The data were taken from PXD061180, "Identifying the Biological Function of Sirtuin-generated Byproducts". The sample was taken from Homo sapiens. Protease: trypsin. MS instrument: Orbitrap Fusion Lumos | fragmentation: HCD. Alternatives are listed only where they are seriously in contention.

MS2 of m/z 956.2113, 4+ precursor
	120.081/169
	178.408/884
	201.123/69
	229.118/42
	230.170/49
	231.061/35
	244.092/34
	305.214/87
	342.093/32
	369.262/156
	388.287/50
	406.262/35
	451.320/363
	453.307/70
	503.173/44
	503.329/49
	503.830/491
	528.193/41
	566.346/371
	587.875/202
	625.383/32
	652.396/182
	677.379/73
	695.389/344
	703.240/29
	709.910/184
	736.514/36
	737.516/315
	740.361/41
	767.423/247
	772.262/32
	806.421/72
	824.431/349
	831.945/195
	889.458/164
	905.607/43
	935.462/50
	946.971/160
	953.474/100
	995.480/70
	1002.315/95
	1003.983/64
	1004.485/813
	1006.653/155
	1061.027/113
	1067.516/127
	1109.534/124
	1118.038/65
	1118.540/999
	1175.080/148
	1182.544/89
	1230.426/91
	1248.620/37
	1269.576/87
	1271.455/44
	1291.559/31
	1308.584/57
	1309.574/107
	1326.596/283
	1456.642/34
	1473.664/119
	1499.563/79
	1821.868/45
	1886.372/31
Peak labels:
ion	m/z
y1+	451.320
y2+	566.346
y3+	695.389
y4+	824.431
y5+	953.474
y6+	1067.516
y7+	1182.544
y8+	1269.576
y9+	1326.596
y10+	1473.664
b1+	737.516
b1++	369.262
b3+	905.607
b3++	453.307
b4+	1006.653
b4++	503.830
b6++	587.875
b7++	652.396
b8++	709.910
b9++	767.423
b10++	831.945
b11++	889.458
b12++	946.971
b13++	1004.485
b14++	1061.027
b15++	1118.540
b16++	1175.080
b17++	1248.620
y3-H2O+	677.379
y4-H2O+	806.421
y5-H2O+	935.462
y9-H2O+	1308.584
y9-NH3+	1309.574
y10-NH3+	1456.642
b13-H2O++	995.480
b15-H2O++	1109.534
internal DI-CO	201.123
internal DI	229.118
internal DD	231.061
internal NE	244.092
internal PAEDD	528.193
immonium F	120.081
cleaved tag	305.214
Best candidate: [TMTpro]-K[TMTpro]PATPAEDDEDDDIDLFGSDNEEEDK[TMTpro]
Probability correct: 99%
Modified residues: a TMTpro tag on the N-terminus, a TMTpro tag on K1 and a TMTpro tag on K26 | Calculated mass: 3820.8108 Da | Backbone bonds with an ion: 23 of 25 | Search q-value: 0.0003 | Source protein: Elongation factor 1-delta (EEF1D, P29692) | Protein positions: 144-169 | Species: Homo sapiens | Measured neutral mass: 3820.816 Da